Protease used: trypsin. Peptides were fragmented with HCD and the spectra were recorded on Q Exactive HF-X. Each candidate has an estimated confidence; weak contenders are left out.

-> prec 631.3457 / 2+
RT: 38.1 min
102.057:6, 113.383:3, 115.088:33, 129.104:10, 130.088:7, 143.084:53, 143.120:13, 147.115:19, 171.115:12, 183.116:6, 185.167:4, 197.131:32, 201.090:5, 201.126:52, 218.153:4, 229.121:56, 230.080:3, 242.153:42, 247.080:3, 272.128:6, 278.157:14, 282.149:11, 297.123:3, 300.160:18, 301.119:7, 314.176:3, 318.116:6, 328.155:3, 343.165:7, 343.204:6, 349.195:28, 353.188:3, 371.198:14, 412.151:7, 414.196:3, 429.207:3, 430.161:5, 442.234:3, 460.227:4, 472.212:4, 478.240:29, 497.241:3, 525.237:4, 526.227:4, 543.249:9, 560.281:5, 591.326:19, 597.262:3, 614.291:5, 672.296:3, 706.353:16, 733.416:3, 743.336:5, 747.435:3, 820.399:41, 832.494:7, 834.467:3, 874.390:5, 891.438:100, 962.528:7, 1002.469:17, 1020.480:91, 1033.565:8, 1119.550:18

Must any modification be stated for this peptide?
No, there is none to report.

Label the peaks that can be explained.
147.115 = y1 | 218.153 = y2 | 747.435 = y7 | 834.467 = y8 | 962.528 = y10 | 1033.565 = y11 | 229.121 = b2 | 300.160 = b3 | 371.198 = b4 | 129.104 = y1-18 | 130.088 = y1-17 | 282.149 = b3-18 | 353.188 = b4-18 | 497.241 = b6-18 | 102.057 = a1 | 201.126 = a2 | 343.204 = a4

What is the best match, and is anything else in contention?
EVAAGSSTLDIAK
Match confidence: very strong, 99%
Other contenders: none
Likely also present: AAVEANDIEAMK, charge 2, m/z 631.32; its peaks: 143.084 = b2 | 242.153 = b3 | 278.157 = y2 | 349.195 = y3 | 442.234 = b5 | 478.240 = y4 | 591.326 = y5 | 706.353 = y6 | 820.399 = y7 | 891.438 = y8 | 1020.480 = y9 | 1119.550 = y10